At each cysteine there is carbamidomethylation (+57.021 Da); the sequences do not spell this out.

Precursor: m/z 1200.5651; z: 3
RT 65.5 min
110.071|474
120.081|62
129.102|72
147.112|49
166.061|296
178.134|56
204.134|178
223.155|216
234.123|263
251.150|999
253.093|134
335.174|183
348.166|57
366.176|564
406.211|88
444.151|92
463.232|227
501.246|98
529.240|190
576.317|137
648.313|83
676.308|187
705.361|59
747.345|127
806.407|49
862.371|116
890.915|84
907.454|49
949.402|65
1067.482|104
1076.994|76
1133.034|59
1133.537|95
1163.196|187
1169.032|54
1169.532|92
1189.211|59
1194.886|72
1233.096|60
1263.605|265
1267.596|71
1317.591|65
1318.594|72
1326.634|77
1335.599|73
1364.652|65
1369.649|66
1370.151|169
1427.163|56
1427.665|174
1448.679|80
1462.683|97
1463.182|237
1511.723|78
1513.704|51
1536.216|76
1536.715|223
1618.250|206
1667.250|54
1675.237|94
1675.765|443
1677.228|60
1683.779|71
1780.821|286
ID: LHDYFADSWTVLFSHPGDFTPVCTTELGAMGK
Match probability: 0.99
Alternative assignments: nothing close
Theoretical neutral mass: 3598.6537 Da
Precursor error: +5.5 ppm
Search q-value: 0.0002
Measured neutral mass: 3598.673 Da
Assigned peaks:
imm H 110.071
imm F 120.081
y1-H2O 129.102
y1 147.112
y2 204.134
a2 223.155
b2 251.150
internal HD 253.093
y3 335.174
b3-H2O 348.166
b3 366.176
y4 406.211
y5 463.232
a4 501.246
b4 529.240
y6 576.317
a5 648.313
b5 676.308
y7 705.361
b6 747.345
y8 806.407
b7 862.371
y17 2+ 890.915
y9 907.454
b8 949.402
y10 1067.482
y21 2+ 1133.034
y21 2+ 13C 1133.537
b20 2+ 1169.032
b20 2+ 13C 1169.532
precursor-NH3 3+ 1194.886
y23 2+ 1233.096
y12 1263.605
b11-H2O 1317.591
b11-H2O 13C 1318.594
b11 1335.599
y13 1364.652
y25 2+ 1369.649
y25 2+ 13C 1370.151
y26 2+ 1427.163
y26 2+ 13C 1427.665
b12 1448.679
y27 2+ 1462.683
y27 2+ 13C 1463.182
y14 1511.723
y28 2+ 1536.216
y28 2+ 13C 1536.715
y16 1683.779
y17 1780.821

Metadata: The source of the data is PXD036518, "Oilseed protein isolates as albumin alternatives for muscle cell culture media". Experimental condition: organism: Brassica napus; material: rapeseed protein isolate; extract: alkaline extraction, acid precipitation, soluble at pH 7.2, ultrafiltration 3 kDa. Digest: trypsin. For these measurements the instrument was Orbitrap Exploris 480 and fragmentation was done by HCD.